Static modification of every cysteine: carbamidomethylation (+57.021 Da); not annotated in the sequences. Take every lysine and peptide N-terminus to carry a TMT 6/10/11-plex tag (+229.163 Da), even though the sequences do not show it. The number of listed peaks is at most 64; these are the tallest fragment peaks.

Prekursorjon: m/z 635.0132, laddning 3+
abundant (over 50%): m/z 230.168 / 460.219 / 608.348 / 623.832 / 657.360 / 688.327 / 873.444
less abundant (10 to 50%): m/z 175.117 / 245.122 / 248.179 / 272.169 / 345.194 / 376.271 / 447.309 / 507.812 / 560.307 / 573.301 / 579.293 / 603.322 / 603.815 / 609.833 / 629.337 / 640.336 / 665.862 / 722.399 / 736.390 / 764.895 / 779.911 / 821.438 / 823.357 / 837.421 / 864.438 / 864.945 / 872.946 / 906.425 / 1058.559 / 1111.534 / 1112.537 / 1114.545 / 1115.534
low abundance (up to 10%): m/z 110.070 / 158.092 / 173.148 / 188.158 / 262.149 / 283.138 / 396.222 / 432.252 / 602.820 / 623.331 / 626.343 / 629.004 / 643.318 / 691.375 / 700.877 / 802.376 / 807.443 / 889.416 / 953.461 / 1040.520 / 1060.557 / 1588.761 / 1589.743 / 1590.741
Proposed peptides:
  DDIDNSKPGAGLSR 0.99
Modified residues: only the fixed ones | Theoretical neutral mass: 1902.0212 Da | Mass error: -1.8 ppm | Matched intensity: 60% | Backbone bonds with an ion: 12 of 13 | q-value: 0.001 | Protein's organism: Mus musculus | Order not shown by the fragments: G9-A10
Peak annotations:
| m/z | ion |
|---|---|
| 158.092 | y1-NH3 |
| 175.117 | y1 |
| 230.168 | cleaved tag |
| 245.122 | y2-NH3 |
| 262.149 | y2 |
| 283.138 | internal PGAG |
| 345.194 | b1 |
| 396.222 | internal PGAGL |
| 432.252 | y4 |
| 460.219 | b2 |
| 507.812 | y8²⁺ |
| 560.307 | y6 |
| 573.301 | b3 |
| 608.348 | y10²⁺ |
| 623.832 | b7²⁺ |
| 629.004 | precursor-H2O³⁺ |
| 629.337 | precursor-NH3³⁺ |
| 640.336 | y7-NH3 |
| 657.360 | y7 |
| 665.862 | y11²⁺ |
| 688.327 | b4 |
| 722.399 | y12²⁺ |
| 736.390 | b10²⁺ |
| 764.895 | b11²⁺ |
| 779.911 | y13²⁺ |
| 802.376 | b5 |
| 821.438 | b12²⁺ |
| 864.945 | b13²⁺ |

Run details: Species in the dataset: Homo sapiens and Mus musculus. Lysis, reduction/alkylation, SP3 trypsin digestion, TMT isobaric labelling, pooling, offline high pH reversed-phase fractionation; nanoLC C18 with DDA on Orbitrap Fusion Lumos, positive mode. The proteins had been digested by trypsin. Frag. method: HCD.